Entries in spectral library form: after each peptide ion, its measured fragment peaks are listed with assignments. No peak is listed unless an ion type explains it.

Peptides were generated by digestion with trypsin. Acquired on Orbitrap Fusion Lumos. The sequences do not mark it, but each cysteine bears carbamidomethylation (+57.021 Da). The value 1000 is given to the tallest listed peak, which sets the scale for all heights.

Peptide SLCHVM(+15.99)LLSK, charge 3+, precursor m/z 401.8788
110.0714 <59> imm. H
129.1026 <133> y1-H2O
130.0866 <79> y1-NH3
133.0434 <44> imm. C(cam)
147.1132 <120> y1
173.1289 <1000> a2
201.1238 <66> b2
216.1348 <68> y2-H2O
234.1454 <246> y2
237.1351 <34> internal-HV
247.1117 <20> internal-VM(+15.99)
261.1272 <14> internal-M(+15.99)L
270.1025 <38> internal-CH-CO
298.0976 <226> internal-CH
347.2297 <63> y3
360.1962 <28> internal-VM(+15.99)L
390.2434 <105> y7-CH4SO(2+)
397.1663 <109> internal-CHV
411.1812 <19> internal-LCH
422.2426 <99> y7(2+)
460.3142 <55> y4
470.2589 <162> y8-CH4SO(2+)
480.2041 <20> b4-H2O
493.2528 <29> y8-H2O(2+)
493.7462 <29> y8-NH3(2+)
497.2552 <24> internal-HVM(+15.99)L
502.2582 <140> y8(2+)
526.7996 <14> y9-CH4SO(2+)
543.3516 <66> y5-CH4SO
544.2019 <81> internal-CHVM(+15.99)
558.8004 <20> y9(2+)
589.3412 <10> y5-H2O
597.2830 <10> b5
607.3499 <53> y5
642.4203 <98> y6-CH4SO
706.4180 <69> y6
744.3194 <15> b6
779.4786 <26> y7-CH4SO
843.4779 <22> y7
857.4031 <16> b7
Probability: 99%

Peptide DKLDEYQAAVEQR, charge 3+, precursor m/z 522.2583
136.0757 <532> imm. Y
143.0818 <21> internal-AA
143.1182 <76> internal-AV-CO
158.0928 <14> y1-NH3
171.1131 <35> internal-AV
175.1193 <96> y1
201.1238 <14> internal-LD-CO
226.1190 <59> b2-H2O
229.1186 <52> internal-LD
244.1295 <56> b2
245.0771 <18> internal-DE
266.1484 <96> y4(2+)
286.1515 <48> y2-NH3
292.1297 <82> internal-YQ
301.6670 <21> y5(2+)
303.1781 <354> y2
339.2034 <39> b3-H2O
357.2139 <62> b3
358.1616 <53> internal-LDE
382.6775 <34> b6(2+)
392.2098 <92> y7-H2O(2+)
414.2102 <62> y3-H2O
415.1943 <35> y3-NH3
432.2209 <617> y3
446.7068 <106> b7(2+)
472.2410 <93> b4
482.2253 <79> b8(2+)
531.2896 <809> y4
583.2732 <87> b5-H2O
601.2839 <465> b5
602.3267 <844> y5
673.3638 <1000> y6
736.3524 <31> a6
746.3365 <64> b6-H2O
764.3472 <288> b6
784.3956 <158> y7-NH3
801.4224 <113> y7
874.3950 <31> b7-H2O
875.3827 <19> b7-NH3
892.4058 <211> b7
945.4307 <21> b8-H2O
946.4180 <32> b8-NH3
963.4433 <129> b8
1006.4837 <12> a9
1017.4558 <33> b9-NH3
1034.4794 <71> b9
Probability: 99%

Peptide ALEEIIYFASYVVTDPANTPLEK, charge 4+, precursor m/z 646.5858
157.1335 <793> a2
185.1284 <507> b2
283.1406 <130> internal-PAN
298.1397 <231> internal-VTD-H2O
304.1293 <157> internal-ASY-H2O
314.1709 <190> b3
316.1503 <170> internal-VTD
322.1398 <150> internal-ASY
332.1604 <96> internal-SYV-H2O
340.1864 <145> internal-PLE
350.1711 <745> internal-SYV
372.1765 <163> internal-LEE
384.1878 <128> internal-PANT
415.2184 <137> a4
421.2084 <262> internal-ASYV
435.2402 <635> y8(2+)
443.2137 <380> b4
449.2397 <131> internal-SYVV
486.2924 <479> y4
528.3035 <127> a5
556.2979 <388> b5
587.3405 <128> y5
669.3822 <351> b6
701.3833 <581> y6
772.4200 <178> y7
832.4456 <286> b7
869.4729 <1000> y8
984.4991 <272> y9
1085.5474 <399> y10
1184.6166 <169> y11
Probability: 99%